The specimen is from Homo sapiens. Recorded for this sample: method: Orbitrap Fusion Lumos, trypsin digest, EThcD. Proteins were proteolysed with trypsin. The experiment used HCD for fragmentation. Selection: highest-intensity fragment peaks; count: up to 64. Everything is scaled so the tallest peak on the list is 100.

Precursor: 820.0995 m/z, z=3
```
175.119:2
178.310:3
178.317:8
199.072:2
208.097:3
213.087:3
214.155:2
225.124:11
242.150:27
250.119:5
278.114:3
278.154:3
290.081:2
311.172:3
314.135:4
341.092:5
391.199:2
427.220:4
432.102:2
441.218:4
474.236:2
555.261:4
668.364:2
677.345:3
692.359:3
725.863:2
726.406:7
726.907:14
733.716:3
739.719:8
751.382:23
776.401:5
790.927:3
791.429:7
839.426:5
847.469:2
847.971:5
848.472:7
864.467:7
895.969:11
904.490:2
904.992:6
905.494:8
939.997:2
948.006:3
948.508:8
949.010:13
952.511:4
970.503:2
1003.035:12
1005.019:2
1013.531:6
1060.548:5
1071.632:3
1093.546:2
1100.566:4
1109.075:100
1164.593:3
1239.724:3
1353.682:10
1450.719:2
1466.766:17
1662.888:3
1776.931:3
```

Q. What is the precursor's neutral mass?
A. 2457.277 Da = 3 × (m/z − 1.00728).

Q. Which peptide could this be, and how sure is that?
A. {"IQPDTIIQVWREDIPVNYMK": "99%"}

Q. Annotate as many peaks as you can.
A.
internal PD 213.087
a(2) 214.155
b(2)-NH3 225.124
b(2) 242.150
internal NY-CO 250.119
internal NY 278.114
y(2) 278.154
internal PVN 311.172
internal PDT 314.135
internal PDTI 427.220
y(3) 441.218
internal PVNY 474.236
y(4) 555.261
b(6) 668.364
y(11) 2+ 725.863
y(18) 3+ 739.719
y(6) 751.382
y(13) 2+ 839.426
y(7) 864.467
y(14) 2+ 895.969
b(16) 2+ 952.511
y(16) 2+ 1003.035
y(17) 2+ 1060.548
y(18)-NH3 2+ 1100.566
y(18) 2+ 1109.075
y(19)-NH3 2+ 1164.593
y(11) 1450.719